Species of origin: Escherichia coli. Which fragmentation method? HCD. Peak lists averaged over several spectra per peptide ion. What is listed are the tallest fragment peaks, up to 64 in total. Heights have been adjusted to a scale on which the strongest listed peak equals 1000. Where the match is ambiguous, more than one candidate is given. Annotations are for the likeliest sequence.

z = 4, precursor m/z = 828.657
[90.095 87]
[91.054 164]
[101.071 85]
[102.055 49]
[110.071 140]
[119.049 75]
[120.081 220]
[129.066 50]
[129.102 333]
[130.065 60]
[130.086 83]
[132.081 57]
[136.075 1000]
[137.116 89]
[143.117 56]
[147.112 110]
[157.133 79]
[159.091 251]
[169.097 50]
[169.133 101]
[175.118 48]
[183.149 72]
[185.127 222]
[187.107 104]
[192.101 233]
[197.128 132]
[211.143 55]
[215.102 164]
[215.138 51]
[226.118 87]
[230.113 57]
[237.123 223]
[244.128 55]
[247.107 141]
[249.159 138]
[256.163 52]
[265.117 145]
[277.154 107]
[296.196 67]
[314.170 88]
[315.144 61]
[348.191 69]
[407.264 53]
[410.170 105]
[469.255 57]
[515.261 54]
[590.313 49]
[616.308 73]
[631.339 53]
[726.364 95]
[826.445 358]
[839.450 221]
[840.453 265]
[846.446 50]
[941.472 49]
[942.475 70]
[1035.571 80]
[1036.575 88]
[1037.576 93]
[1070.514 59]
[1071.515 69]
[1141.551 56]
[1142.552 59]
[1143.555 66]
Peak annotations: immonium Y (136.075), y1-18 (129.102), y1 (147.112), b6(2+) (314.170), immonium Q (101.071), y1-17 (130.086), y21-17(2+) (1143.555), internal AAS (230.113), y2-18 (244.128), y10-18(2+) (515.261), a2 (215.138), immonium E (102.055), y6 (590.313)
Sequences that fit:
1. LEQAGKPVADAASMQRYSTEMMNVISAGLDK: 0.60